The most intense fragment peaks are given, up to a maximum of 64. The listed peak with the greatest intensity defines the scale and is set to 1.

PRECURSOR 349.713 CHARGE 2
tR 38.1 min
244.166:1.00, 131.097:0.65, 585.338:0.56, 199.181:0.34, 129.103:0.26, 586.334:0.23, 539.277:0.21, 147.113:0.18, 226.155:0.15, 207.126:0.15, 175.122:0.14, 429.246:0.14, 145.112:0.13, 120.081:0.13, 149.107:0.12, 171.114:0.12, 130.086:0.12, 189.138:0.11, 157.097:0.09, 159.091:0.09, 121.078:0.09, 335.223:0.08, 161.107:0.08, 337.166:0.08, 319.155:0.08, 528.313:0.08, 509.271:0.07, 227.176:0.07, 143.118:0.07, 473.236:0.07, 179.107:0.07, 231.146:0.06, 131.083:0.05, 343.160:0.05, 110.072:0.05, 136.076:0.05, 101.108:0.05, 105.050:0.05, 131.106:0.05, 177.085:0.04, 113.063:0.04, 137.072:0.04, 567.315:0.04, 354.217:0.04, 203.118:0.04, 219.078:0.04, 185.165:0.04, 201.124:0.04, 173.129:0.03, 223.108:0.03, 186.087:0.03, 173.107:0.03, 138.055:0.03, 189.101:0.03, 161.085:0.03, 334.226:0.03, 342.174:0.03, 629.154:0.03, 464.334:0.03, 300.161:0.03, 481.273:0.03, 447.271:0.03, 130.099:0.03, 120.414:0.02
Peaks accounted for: 147.113 y1 +K, 244.166 y2 +P, 429.246 y4 +GQ, 528.313 y5 +V, 585.338 y6 +G, 171.114 b2 +IG, 129.103 y1-H2O, 130.086 y1-NH3, 226.155 y2-H2O, 354.217 y3-H2O, 143.118 a2, 101.108 imm(K)
Peptide: IGVGQPK - very high
Matched intensity: 39%
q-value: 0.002
Neutral mass: 697.411 Da

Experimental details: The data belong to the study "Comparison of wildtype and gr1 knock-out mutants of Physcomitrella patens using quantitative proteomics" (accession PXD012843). Biological source: Physcomitrium patens. Conditions of this sample: material: protonema; treatment: high light; time: 1 h; mixed genotypes: wild type background (plastid roGFP2 sensor line) and gr1 knockout. Protease for the digest: trypsin. Acquisition details: instrument Q Exactive, fragmentation HCD.